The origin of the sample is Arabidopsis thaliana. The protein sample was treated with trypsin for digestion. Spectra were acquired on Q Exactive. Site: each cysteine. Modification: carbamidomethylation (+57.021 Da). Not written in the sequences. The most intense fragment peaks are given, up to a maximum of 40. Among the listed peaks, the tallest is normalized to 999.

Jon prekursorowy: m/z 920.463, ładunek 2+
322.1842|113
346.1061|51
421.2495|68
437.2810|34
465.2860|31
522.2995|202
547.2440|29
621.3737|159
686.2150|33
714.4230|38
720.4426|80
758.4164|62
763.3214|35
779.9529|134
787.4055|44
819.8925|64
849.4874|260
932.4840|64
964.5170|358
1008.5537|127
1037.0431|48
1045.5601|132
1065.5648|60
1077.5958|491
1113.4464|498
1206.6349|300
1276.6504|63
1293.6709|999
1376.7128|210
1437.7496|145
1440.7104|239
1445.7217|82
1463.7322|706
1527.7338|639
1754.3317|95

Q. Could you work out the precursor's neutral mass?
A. It is 1838.911 Da, since (m/z − 1.00728) × 2 gives that value.

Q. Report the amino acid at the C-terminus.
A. R = arginine.

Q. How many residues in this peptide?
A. 16 residues in total.

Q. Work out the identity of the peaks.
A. 322.1842 is y2; 421.2495 is y3; 522.2995 is y4; 621.3737 is y5; 720.4426 is y6; 849.4874 is y7; 964.5170 is y8; 1077.5958 is y9; 1206.6349 is y10; 1293.6709 is y11; 1440.7104 is y12; 1527.7338 is y13; 547.2440 is b5; 763.3214 is b7; 1276.6504 is y11-17; 1376.7128 is y12-64; 1463.7322 is y13-64; 819.8925 is y14-17(2+)

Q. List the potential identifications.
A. LAQSM(+15.99)SELDEVVTVFR
Estimated probability: 99%